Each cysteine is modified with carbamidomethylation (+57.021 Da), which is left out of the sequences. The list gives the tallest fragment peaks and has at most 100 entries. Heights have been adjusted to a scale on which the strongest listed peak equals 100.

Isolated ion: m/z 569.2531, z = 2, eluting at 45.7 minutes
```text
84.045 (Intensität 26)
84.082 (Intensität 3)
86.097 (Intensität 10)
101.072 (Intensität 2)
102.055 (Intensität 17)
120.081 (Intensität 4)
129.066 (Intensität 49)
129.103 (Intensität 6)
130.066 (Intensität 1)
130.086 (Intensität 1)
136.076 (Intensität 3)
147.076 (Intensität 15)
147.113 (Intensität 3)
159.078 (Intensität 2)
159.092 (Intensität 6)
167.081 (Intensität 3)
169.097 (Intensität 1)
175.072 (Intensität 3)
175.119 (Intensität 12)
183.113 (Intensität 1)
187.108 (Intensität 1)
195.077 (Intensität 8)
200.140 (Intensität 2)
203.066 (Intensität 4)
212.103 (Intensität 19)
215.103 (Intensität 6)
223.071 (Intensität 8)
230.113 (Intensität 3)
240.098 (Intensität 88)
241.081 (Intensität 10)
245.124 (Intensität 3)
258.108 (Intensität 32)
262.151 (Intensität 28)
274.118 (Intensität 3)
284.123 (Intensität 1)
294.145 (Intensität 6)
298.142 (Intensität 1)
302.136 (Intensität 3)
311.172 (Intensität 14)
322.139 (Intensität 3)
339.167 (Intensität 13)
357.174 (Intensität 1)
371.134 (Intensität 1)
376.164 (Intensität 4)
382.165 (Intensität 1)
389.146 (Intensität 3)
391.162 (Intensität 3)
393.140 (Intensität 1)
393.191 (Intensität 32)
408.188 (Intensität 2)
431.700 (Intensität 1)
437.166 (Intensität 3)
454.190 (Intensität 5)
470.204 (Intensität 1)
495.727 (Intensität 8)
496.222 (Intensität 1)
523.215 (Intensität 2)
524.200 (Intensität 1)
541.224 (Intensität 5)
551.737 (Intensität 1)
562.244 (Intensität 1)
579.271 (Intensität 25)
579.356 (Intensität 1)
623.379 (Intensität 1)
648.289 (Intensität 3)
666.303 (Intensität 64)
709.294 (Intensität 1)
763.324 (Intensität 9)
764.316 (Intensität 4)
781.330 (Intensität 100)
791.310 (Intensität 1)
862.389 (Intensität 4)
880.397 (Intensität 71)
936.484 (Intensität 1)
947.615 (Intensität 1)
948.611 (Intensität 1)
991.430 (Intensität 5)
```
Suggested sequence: EQVDSWMSR (confidence 0.99)
Modifications: none
Theoretical neutral mass: 1136.4921 Da
Precursor error: -0.4 ppm
Backbone bonds with an ion: 7 of 8
Observed mass: 1136.492 Da
Residues whose order the peaks leave open: E1-Q2
Identified fragments:
84.045,E-H2O immonium
101.072,Q immonium
102.055,a1
159.092,W immonium
175.072,internal DS-CO
175.119,y1
187.108,internal VD-CO
203.066,internal DS
215.103,internal VD
230.113,a2
240.098,b2-H2O
241.081,b2-NH3
245.124,y2-NH3
258.108,b2
262.151,y2
274.118,internal SW
284.123,internal VDS-H2O
302.136,internal VDS
339.167,b3-H2O
357.174,b3
371.134,internal DSW-H2O
376.164,y3-NH3
382.165,y6-H2O(2+)
389.146,internal DSW
393.191,y3
431.700,y7-H2O(2+)
454.190,b4-H2O
495.727,y8-H2O(2+)
496.222,y8-NH3(2+)
541.224,b5-H2O
562.244,y4-NH3
579.271,y4
648.289,y5-H2O
666.303,y5
763.324,y6-H2O
781.330,y6
862.389,y7-H2O
880.397,y7
991.430,y8-NH3

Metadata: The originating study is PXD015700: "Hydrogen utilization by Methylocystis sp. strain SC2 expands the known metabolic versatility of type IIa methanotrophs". The sample derives from Methylocystis hydrogenophila. Recorded for this sample: strain: SC2; material: cells. Peptides were generated by digestion with trypsin. Acquired on Q Exactive.